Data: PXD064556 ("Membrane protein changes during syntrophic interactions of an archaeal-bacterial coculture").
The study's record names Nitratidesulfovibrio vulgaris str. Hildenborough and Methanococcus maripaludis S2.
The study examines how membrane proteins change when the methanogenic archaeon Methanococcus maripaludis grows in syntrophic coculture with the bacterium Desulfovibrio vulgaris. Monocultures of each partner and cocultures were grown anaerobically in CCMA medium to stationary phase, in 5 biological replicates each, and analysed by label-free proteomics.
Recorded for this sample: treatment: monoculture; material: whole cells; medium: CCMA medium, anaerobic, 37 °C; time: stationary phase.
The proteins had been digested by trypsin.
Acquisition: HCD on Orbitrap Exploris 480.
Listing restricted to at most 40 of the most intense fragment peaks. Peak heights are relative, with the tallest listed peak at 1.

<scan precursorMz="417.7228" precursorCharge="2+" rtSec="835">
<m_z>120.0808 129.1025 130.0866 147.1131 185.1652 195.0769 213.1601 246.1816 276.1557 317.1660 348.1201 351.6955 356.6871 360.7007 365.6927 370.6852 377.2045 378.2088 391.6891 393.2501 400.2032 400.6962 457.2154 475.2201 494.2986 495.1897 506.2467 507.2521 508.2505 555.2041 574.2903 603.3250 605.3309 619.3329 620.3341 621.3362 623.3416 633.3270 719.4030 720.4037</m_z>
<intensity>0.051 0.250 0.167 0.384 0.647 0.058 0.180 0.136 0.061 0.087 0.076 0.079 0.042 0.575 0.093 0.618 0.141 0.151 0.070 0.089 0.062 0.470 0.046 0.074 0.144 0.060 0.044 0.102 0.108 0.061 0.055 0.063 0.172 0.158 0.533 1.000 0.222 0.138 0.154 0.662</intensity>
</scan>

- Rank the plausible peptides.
  NPETFVK
Probability correct: 99%

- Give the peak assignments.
  120.08,imm F
129.10,y1-H2O
130.09,y1-NH3
147.11,y1
195.08,b2-NH3
246.18,y2
351.70,y6-H2O^2
360.70,y6^2
393.25,y3
475.22,int PETF
494.30,y4
574.29,int PETFV
605.33,y5-H2O
623.34,y5

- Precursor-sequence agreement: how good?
  The calculated m/z is 417.7214, so the error is +3.3 ppm.

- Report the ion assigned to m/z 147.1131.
  That peak, m/z 147.1131, is y1: the last residue (K), charge 1+.

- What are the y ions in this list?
  y1, y2, y3, y4, y5 and y6.

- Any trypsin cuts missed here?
  None were missed.